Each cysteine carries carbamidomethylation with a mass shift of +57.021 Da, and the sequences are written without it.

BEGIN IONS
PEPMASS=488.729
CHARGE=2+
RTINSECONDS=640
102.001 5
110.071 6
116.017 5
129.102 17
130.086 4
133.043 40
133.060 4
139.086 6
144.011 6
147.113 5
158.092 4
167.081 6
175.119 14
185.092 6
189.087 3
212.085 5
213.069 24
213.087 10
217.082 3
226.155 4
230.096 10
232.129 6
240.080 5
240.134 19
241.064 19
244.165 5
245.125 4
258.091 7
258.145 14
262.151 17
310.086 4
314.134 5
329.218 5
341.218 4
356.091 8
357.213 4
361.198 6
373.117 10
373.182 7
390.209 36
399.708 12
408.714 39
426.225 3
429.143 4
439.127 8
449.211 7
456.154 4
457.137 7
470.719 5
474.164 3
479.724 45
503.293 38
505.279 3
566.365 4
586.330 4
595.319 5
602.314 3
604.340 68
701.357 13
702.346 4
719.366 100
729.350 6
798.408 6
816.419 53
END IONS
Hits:
1. CPDTLQSR (very strong, 99%)
Formula: C38H65N13O15S; Theoretical neutral mass: 975.4444 Da; Matched intensity: 70%; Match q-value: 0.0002; Source protein: Transforming acidic coiled-coil-containing protein 2 (TACC2, O95359); Residues: 697-704; Organism: Homo sapiens; Measured neutral mass: 975.443 Da; Residues whose order the peaks leave open: none
Interpreted peaks:
175.119 → y1
262.151 → y2
390.209 → y3
503.293 → y4
604.340 → y5
719.366 → y6
816.419 → y7
408.714 → y7²⁺
258.091 → b2
373.117 → b3
474.164 → b4
158.092 → y1-NH3
245.125 → y2-NH3
373.182 → y3-NH3
586.330 → y5-H2O
701.357 → y6-H2O
702.346 → y6-NH3
798.408 → y7-H2O
399.708 → y7-H2O²⁺
240.080 → b2-H2O
456.154 → b4-H2O
133.043 → a1
230.096 → a2
479.724 → p-H2O²⁺
185.092 → int. PD-CO
189.087 → int. DT-CO
213.087 → int. PD
217.082 → int. DT
314.134 → int. PDT

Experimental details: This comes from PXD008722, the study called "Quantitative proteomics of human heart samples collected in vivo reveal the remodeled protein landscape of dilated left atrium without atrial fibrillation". Origin (species): Homo sapiens. The sample: material: right atrium biopsy; clinical group: mitral valve regurgitation; fraction: 9. Protease: trypsin. Data were collected with HCD fragmentation on Q Exactive.